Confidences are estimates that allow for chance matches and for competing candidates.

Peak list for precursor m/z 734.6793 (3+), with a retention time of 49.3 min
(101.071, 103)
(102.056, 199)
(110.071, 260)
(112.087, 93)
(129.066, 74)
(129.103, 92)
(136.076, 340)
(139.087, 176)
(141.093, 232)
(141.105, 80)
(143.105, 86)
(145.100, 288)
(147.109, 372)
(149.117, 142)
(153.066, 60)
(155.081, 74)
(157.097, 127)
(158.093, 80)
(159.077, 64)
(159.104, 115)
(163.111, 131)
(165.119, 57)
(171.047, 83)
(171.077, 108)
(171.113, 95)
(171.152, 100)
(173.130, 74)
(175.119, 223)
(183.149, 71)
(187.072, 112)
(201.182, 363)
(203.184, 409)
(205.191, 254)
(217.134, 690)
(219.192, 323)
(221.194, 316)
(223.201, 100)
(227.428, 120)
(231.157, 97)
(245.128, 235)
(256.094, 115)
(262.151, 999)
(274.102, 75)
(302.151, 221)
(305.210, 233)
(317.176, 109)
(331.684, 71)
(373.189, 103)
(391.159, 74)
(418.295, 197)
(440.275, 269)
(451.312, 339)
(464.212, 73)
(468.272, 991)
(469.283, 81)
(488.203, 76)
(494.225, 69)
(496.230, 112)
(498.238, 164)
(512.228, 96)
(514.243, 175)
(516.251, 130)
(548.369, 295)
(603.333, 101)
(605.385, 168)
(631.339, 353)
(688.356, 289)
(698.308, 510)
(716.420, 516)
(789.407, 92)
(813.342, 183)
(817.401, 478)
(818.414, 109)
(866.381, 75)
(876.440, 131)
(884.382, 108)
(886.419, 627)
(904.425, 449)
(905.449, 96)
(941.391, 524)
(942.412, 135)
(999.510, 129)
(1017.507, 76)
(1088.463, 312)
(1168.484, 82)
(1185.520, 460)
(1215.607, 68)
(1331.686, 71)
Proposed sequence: (+304.21)-YYGESLPFGADSFSDSR, 99%
Modified residues: an iTRAQ 8-plex tag on the N-terminus; Formula: C92[13C]7H140N23[15N]O33; Calculated mass: 2201.0220 Da; Cleavages seen: 14 of 16; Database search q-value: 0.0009; Order taken from the database: S12-F13, S14-D15
Fragment annotation:
m/z 101.071: int. GA-CO
m/z 102.056: imm E
m/z 112.087: imm R-NH3
m/z 129.066: int. GA
m/z 136.076: imm Y
m/z 158.093: y_1-NH3
m/z 159.077: int. GE-CO
m/z 175.119: y_1
m/z 187.072: int. GE
m/z 245.128: y_2-NH3
m/z 256.094: int. GES-H2O
m/z 262.151: y_2
m/z 274.102: int. GES
m/z 302.151: int. PFG
m/z 305.210: whole tag
m/z 373.189: int. PFGA
m/z 391.159: int. FGAD
m/z 440.275: a_1
m/z 464.212: y_4
m/z 468.272: b_1
m/z 603.333: a_2
m/z 631.339: b_2
m/z 688.356: b_3
m/z 698.308: y_6
m/z 789.407: a_4
m/z 813.342: y_7
m/z 817.401: b_4
m/z 866.381: y_8-H2O
m/z 876.440: a_5
m/z 884.382: y_8
m/z 886.419: b_5-H2O
m/z 904.425: b_5
m/z 941.391: y_9
m/z 999.510: b_6-H2O
m/z 1017.507: b_6
m/z 1088.463: y_10
m/z 1168.484: y_11-NH3
m/z 1185.520: y_11

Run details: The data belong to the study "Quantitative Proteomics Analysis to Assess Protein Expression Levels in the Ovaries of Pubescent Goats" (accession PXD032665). The specimen is from Capra hircus. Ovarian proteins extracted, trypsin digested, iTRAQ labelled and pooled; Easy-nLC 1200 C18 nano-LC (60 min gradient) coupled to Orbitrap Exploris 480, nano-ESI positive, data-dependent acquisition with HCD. Recorded for this sample: strain: Anhui white goat; material: ovary; itraq mix: prepubertal and pubertal ovaries. Cleavage enzyme: trypsin.